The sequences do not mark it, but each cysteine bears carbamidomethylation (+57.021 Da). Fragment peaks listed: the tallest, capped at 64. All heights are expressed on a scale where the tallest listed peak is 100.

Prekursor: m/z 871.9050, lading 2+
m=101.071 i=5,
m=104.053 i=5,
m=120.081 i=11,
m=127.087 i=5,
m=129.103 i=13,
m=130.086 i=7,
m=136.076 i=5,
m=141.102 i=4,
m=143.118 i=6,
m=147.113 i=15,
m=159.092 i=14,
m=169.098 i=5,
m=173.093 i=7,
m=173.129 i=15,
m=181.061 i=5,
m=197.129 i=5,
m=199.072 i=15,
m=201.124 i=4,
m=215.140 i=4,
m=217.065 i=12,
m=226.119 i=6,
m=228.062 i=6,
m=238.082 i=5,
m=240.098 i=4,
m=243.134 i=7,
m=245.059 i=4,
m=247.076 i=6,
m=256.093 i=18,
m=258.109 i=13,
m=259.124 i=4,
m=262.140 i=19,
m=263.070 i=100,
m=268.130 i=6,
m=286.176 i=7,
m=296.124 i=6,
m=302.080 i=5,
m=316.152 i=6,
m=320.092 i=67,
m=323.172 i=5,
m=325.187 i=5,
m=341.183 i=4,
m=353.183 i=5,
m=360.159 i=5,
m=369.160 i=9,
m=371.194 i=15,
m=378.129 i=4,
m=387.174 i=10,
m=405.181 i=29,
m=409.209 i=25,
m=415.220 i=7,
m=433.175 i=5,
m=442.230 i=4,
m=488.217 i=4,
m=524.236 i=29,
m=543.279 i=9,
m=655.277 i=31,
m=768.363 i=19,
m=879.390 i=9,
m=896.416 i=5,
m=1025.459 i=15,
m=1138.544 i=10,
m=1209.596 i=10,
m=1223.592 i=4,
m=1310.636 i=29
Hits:
#1 M(+15.99)DGITALEQIMDFDK (almost certain)
Mods: oxidation on M1; From protein: Chemotaxis protein CheY (cheY, A0A0B7GSC5); Measured neutral mass: 1741.795 Da; Order taken from the database: M1-D2
Peak labels: y1 at 147.113; y2 at 262.140; y3 at 409.209; y4 at 524.236; y5 at 655.277; y6 at 768.363; y7 at 896.416; y8 at 1025.459; y9 at 1138.544; y10 at 1209.596; y11 at 1310.636; b2 at 263.070; b3 at 320.092; b4 at 433.175; y1-H2O at 129.103; y1-NH3 at 130.086; y7-NH3 at 879.390; b2-CH4SO at 199.072; b2-H2O at 245.059; b3-CH4SO at 256.093; b3-H2O at 302.080; a4 at 405.181; TA internal at 173.093; IT-H2O internal at 197.129; IT internal at 215.140; EQ-H2O internal at 240.098; LE internal at 243.134; MD internal at 247.076; EQ internal at 258.109; ITA internal at 286.176; LEQ-H2O internal at 353.183; IMD internal at 360.159; LEQ internal at 371.194; DFD internal at 378.129; TALE internal at 415.220; ALEQ internal at 442.230; QIMD internal at 488.217; imm Q at 101.071; imm M at 104.053; imm F at 120.081

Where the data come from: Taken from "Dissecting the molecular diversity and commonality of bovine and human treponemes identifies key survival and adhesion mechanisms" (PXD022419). Sample details: material: cell pellet. enzyme=trypsin. Run on Q Exactive.